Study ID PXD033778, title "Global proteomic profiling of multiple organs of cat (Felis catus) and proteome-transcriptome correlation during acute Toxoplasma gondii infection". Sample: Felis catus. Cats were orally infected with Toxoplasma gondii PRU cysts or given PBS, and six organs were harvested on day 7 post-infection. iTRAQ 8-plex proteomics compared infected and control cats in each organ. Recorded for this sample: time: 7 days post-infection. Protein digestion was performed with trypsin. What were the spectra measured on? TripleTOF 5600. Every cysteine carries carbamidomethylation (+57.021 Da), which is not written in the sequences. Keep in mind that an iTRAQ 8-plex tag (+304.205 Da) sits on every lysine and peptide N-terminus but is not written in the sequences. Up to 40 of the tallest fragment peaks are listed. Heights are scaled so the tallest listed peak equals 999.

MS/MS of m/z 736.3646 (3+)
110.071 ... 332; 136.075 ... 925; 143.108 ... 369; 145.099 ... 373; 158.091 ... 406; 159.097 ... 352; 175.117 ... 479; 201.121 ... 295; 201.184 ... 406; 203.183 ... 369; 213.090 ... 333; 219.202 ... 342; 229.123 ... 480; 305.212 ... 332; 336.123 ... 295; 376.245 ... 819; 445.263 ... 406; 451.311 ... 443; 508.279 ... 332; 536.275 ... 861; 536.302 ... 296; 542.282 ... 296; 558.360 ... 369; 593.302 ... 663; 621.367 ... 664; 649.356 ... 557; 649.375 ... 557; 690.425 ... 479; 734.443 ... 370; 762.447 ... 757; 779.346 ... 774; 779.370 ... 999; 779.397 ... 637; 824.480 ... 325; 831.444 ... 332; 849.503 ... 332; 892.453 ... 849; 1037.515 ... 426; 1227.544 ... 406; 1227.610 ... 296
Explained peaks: 175.117 y1; 593.302 y5; 779.370 y7; 892.453 y8; 1227.544 y11; 376.245 b1; 536.275 b2; 649.356 b3; 762.447 b4; 1037.515 b7; 158.091 y1-NH3; 229.123 y2-NH3; 508.279 a2; 621.367 a3; 734.443 a4; 201.121 internal IS; 136.075 immonium Y
Peptide: ACLISMGYDLGEAEFAR (near certain, 99%)
Modified residues: only the fixed ones
Formula: C89[13C]7H151N24[15N]O30S2
Calculated monoisotopic mass: 2206.0705 Da
Mass error: +0.7 ppm
Intensity explained: 53%
Bonds covered: 10 of 16
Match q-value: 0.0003
From protein: Actinin alpha 2 (ACTN2, A0ABI7XGL5)
Protein's organism: Felis catus
Precursor neutral mass: 2206.072 Da
Order not shown by the fragments: S5-M6, Y8-D9, G11-E12, A13-A16